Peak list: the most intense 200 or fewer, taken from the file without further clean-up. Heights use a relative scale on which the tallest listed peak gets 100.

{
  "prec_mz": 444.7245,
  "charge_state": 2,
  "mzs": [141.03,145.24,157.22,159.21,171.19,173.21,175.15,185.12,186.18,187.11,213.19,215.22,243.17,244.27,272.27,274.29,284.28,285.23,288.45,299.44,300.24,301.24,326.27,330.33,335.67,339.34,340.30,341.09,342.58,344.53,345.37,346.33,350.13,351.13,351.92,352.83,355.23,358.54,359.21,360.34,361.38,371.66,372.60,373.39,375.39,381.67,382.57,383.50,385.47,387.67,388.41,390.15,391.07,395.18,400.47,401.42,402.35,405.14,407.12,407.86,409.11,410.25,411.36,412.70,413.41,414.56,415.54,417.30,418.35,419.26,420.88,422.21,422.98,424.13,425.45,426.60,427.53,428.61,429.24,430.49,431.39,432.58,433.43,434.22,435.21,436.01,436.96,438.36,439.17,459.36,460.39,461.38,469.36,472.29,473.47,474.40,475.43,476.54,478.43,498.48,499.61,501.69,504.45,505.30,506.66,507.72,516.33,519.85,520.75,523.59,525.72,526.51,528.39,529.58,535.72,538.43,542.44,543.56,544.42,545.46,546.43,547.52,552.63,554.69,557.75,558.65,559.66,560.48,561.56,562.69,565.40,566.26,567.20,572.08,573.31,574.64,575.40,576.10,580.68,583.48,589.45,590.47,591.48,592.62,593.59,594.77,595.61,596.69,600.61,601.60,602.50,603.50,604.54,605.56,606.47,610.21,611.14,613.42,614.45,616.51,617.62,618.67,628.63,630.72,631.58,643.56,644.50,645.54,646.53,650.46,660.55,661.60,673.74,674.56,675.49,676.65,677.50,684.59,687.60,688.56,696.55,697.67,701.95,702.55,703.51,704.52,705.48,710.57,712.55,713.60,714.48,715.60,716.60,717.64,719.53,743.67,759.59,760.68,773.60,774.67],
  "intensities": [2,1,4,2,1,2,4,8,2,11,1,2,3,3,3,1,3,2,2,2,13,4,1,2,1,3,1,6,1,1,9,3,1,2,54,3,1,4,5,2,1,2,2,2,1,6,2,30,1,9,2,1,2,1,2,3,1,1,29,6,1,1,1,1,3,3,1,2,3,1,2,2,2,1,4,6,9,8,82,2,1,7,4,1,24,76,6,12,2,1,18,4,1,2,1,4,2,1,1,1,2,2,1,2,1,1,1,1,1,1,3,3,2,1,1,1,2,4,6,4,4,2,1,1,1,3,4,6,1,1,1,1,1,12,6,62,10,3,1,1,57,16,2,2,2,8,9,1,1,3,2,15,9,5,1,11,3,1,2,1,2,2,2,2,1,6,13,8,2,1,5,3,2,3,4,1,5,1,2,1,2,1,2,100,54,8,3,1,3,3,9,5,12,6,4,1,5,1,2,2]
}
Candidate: GEIEDGIR - 98%
Modified residues: none
Molecular formula: C36H61N11O15
Explained intensity: 44%
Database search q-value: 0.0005
Observed mass: 887.434 Da
Residues whose order the peaks leave open: G1-E2, G6-I7
What each peak is:
702.55 y6
429.24 b4
436.01 parent-H2O^2+
589.45 y5
351.92 y6^2+
703.51 y6 isotope
460.39 y4
590.47 y5 isotope
300.24 b3
187.11 b2
345.37 y3
714.48 b7
544.42 b5
715.60 b7 isotope
461.38 y4 isotope
175.15 y1
157.22 y1-H2O
272.27 a3
159.21 a2

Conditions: Biological source: Selaginella moellendorffii. Conditions of this sample: run type: fraction series; material: green tissue; extract: native protein extract, size exclusion chromatography; fraction: SEC fraction 23. The protein sample was treated with trypsin for digestion. For these measurements the instrument was Orbitrap Fusion Lumos. Low-resolution MS/MS; allow 0.5 m/z on fragment masses.